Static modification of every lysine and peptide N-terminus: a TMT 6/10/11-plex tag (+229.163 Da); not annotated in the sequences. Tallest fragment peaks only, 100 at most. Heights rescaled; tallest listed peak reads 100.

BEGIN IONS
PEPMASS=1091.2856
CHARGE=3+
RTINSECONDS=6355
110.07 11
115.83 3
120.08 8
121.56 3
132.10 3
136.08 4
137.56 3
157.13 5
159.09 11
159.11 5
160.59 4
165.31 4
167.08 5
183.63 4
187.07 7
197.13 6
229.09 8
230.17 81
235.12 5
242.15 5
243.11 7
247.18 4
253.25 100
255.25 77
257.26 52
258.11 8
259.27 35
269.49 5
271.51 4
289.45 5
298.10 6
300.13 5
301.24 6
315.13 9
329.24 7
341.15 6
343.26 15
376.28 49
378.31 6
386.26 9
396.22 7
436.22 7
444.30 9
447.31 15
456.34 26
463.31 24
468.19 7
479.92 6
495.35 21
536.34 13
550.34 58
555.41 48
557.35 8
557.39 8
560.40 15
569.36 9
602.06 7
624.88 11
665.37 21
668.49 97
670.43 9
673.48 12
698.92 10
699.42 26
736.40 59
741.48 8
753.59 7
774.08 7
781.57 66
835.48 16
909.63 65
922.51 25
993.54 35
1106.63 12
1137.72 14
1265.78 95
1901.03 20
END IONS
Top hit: LLVLLQGGNQMVQEGALTALASVADSSK
Match confidence: 99%
Formula: C137[13C]8H249N35[15N]2O45S; Monoisotopic mass: 3270.8263 Da; Error: +2.6 ppm; Share of listed intensity explained: 57%; Backbone bonds with an ion: 17 of 27; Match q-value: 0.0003; Taxon: Pisum sativum
Peak identities: {"187.07": "EG internal", "229.09": "GGN internal", "230.17": "cleaved tag", "242.15": "LQ internal", "243.11": "NQ internal", "258.11": "QE internal", "300.13": "GNQ internal", "315.13": "QEG internal", "343.26": "b1", "376.28": "y1", "456.34": "b2", "463.31": "y2", "550.34": "y3", "555.41": "b3", "665.37": "y4", "668.49": "b4", "736.40": "y5", "781.57": "b5", "835.48": "y6", "909.63": "b6", "922.51": "y7", "993.54": "y8", "1106.63": "y9", "1137.72": "b9", "1265.78": "b10"}

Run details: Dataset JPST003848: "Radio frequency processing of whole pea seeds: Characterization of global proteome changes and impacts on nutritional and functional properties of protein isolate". Species sampled: Lathyrus oleraceus subsp. oleraceus. Recorded for this sample: material: seed protein isolate. Protein digestion was performed with trypsin. The experiment used Q Exactive as its mass spectrometer.